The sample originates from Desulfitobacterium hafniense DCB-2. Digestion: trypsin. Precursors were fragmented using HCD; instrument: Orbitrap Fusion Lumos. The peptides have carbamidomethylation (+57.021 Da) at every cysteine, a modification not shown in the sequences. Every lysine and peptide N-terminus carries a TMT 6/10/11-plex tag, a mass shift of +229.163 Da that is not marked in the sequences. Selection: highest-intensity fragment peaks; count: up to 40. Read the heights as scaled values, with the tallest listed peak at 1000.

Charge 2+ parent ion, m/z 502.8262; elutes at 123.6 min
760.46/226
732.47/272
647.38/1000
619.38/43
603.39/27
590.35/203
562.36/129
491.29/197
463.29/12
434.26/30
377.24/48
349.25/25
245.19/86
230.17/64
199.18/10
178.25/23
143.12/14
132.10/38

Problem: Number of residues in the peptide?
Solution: 8 residues in total.

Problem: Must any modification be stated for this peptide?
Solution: No, there is none to report.

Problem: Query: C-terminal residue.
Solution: L/I (leucine or isoleucine).

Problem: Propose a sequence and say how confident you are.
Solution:
- FGGVGIIL - almost certain

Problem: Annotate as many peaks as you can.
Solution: 132.10 (y1); 245.19 (y2); 377.24 (b1); 434.26 (b2); 491.29 (b3); 590.35 (b4); 647.38 (b5); 760.46 (b6); 349.25 (a1); 463.29 (a3); 562.36 (a4); 619.38 (a5); 732.47 (a6); 230.17 (intact tag)

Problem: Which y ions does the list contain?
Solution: y1 and y2.

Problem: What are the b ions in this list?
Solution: b1, b2, b3, b4, b5 and b6.

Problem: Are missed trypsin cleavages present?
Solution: There are none.

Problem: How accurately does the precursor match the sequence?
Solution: Calculation gives m/z 502.8207, hence an error of +10.9 ppm.